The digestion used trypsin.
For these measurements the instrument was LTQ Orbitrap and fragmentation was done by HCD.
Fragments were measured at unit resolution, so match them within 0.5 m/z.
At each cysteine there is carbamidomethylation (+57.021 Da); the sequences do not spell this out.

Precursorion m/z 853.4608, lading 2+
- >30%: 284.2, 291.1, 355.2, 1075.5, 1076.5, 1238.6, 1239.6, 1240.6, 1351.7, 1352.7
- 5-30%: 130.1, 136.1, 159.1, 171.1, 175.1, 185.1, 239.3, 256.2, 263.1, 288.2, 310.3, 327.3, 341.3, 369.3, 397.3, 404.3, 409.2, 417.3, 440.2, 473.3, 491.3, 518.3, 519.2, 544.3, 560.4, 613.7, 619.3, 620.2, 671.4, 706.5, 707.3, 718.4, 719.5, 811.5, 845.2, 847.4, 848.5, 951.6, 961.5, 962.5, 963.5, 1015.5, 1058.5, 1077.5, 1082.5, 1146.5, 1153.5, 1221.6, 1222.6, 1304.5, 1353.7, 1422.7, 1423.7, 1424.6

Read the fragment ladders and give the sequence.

The neutral mass calculated from the precursor m/z 853.4608 and charge 2+ is 1704.907 Da.

Stepping through the y ions from the C-terminus, beginning from water plus a proton (19.018):
y1 175.1: +156.1 = R
y2 288.2: +113.1 = L/I
y3 417.3: +129.1 = E
y4 518.3: +101.0 = T
y5 619.3: +101.0 = T
y6 718.4: +99.1 = V
y7 847.4: +129.0 = E
y8 961.5: +114.1 = N
y9 1075.5: +114.0 = N
y10 1238.6: +163.1 = Y
y11 1351.7: +113.1 = L/I
y12 1422.7: +71.0 = A
End of the y ladder to MH+: 283.2 = tentatively P + W, order unknown

b ladder, starting at 1.007 for a proton, read from the N-terminus:
b2 171.1: +170.1 = tentatively A + V, or G + L/I, order unknown
b3 284.2: +113.1 = L/I
b4 355.2: +71.0 = A

Sequence with mass gaps: [170.1 Da]LALYNNEVTTELR. Mass does not tell L from I, so L stands for either.

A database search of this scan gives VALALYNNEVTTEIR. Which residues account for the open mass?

- VA: calculated 170.106, observed 170.1
The peptide's calculated mass is 1704.905 Da.

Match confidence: firm
Labelled peaks:
- 175.1: y1
- 288.2: y2
- 417.3: y3
- 518.3: y4
- 619.3: y5
- 718.4: y6
- 847.4: y7
- 961.5: y8
- 1075.5: y9
- 1238.6: y10
- 1351.7: y11
- 1422.7: y12
- 171.1: b2
- 284.2: b3
- 355.2: b4
- 1058.5: y9-NH3
- 1221.6: y10-NH3
- 256.2: a3
- 327.3: a4
- 440.2: a5
- 136.1: Imm-Y
- 519.2: y4 isotope
- 719.5: y6 isotope
- 1076.5: y9 isotope